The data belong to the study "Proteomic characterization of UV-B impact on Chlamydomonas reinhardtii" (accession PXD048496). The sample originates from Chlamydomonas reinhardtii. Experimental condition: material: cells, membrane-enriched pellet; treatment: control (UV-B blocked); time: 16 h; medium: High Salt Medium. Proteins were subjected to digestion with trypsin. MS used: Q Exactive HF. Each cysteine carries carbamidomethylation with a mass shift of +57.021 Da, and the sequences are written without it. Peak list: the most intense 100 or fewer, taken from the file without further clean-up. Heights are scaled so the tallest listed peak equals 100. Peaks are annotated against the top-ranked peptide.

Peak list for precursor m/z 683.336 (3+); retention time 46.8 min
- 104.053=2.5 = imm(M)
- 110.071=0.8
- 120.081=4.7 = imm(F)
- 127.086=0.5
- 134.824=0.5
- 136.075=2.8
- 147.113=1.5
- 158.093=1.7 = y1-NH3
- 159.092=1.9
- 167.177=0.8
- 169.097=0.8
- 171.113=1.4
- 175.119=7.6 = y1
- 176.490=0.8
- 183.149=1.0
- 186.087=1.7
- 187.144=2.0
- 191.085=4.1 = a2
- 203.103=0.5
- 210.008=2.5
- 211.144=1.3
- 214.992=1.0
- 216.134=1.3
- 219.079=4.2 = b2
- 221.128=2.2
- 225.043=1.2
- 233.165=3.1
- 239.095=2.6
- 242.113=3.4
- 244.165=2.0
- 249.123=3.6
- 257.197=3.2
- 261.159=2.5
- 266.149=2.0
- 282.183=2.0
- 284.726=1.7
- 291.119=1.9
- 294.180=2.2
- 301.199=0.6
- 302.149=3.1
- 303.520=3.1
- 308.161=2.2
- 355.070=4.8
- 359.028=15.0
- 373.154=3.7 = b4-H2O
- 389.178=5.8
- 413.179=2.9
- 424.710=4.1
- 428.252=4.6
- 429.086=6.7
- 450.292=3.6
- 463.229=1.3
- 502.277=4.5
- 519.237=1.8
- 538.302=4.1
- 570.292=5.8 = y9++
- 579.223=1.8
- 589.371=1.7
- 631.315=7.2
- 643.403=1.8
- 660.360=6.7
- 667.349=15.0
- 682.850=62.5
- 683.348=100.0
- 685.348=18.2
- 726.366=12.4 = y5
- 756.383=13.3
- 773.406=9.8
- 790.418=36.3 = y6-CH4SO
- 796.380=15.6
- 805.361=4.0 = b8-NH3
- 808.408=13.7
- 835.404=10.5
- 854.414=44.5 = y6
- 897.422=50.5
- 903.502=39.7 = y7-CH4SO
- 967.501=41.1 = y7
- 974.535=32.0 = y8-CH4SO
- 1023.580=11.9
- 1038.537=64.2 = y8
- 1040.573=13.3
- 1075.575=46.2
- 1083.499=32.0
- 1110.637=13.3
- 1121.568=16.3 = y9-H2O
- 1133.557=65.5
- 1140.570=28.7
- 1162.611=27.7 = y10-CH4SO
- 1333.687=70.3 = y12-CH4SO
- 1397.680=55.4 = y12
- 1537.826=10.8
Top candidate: MSATFIGNSTAIQEM(+15.99)FKR (90%)
Mods: oxidation on M15; Molecular formula: C88H142N24O28S2; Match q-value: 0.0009; From protein: Tubulin beta-1/beta-2 chain (TUBB1, P04690); Species: Chlamydomonas reinhardtii